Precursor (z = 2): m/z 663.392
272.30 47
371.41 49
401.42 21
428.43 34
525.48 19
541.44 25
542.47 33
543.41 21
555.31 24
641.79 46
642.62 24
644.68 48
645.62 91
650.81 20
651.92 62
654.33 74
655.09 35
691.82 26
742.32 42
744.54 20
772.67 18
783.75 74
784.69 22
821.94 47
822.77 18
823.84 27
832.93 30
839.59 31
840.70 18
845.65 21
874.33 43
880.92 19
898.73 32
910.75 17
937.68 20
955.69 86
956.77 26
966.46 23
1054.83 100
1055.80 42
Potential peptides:
  SLQTLLELGVPR: 90%
Formula: C59H104N16O18
Theoretical neutral mass: 1324.7715 Da
Bonds covered: 5 of 11
Measured neutral mass: 1324.769 Da
Order taken from the database: S1-L5, L6-E7, P11-R12
Annotated peaks:
272.30 y2 +PR
371.41 y3 +V
428.43 y4 +G
541.44 y5 +L
783.75 y7 +LE
898.73 b8
955.69 b9 +G
1054.83 b10 +V
525.48 b5-H2O
937.68 b9-H2O
654.33 precursor-H2O²⁺
784.69 y7 isotope
956.77 b9 isotope
1055.80 b10 isotope

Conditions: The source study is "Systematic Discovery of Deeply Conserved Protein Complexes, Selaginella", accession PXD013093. The sample comes from Selaginella moellendorffii. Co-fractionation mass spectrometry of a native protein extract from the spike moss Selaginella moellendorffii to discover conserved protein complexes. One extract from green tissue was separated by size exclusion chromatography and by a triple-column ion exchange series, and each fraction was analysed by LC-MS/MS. Conditions of this sample: run type: fraction series; material: green tissue; extract: native protein extract, size exclusion chromatography; fraction: SEC fraction 23. The protease here was trypsin. For these measurements the instrument was Orbitrap Fusion Lumos. MS2 resolution: low (0.5 m/z tolerance).